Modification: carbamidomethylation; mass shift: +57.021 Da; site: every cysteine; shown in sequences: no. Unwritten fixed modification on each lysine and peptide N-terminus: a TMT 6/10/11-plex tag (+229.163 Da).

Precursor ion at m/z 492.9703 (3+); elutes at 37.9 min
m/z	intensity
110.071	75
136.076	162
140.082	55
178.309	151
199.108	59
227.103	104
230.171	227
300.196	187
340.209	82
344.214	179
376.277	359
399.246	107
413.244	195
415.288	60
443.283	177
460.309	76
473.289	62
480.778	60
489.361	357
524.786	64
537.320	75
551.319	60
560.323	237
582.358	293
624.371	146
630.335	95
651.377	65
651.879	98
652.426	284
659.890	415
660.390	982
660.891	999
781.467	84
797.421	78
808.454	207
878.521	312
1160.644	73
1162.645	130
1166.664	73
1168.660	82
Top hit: NVRPEYLK (confidence 99%)
Modified residues: only the fixed ones; Theoretical neutral mass: 1475.8866 Da; Precursor mass error: +1.7 ppm; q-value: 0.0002; Measured neutral mass: 1475.889 Da; Residues the ladder does not order: none
Assigned peaks: 376.277 y1 | 489.361 y2 | 652.426 y3 | 781.467 y4 | 878.521 y5 | 344.214 b1 | 443.283 b2 | 300.196 b3++ | 413.244 b5++ | 551.319 b7++ | 582.358 b3-NH3 | 340.209 b4-NH3++ | 808.454 b5-NH3 | 415.288 a2 | 136.076 Imm-Y | 230.171 intact tag

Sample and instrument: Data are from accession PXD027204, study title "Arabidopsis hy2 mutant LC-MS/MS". The sample was sourced from Arabidopsis thaliana. Sample details: strain: Col-4; material: seedlings; genotype: wild type; medium: half-strength Murashige and Skoog, 1% sucrose, agar; fraction: 5. The peptides result from digestion with trypsin. The spectra come from Orbitrap Fusion Lumos, and fragmentation was by HCD.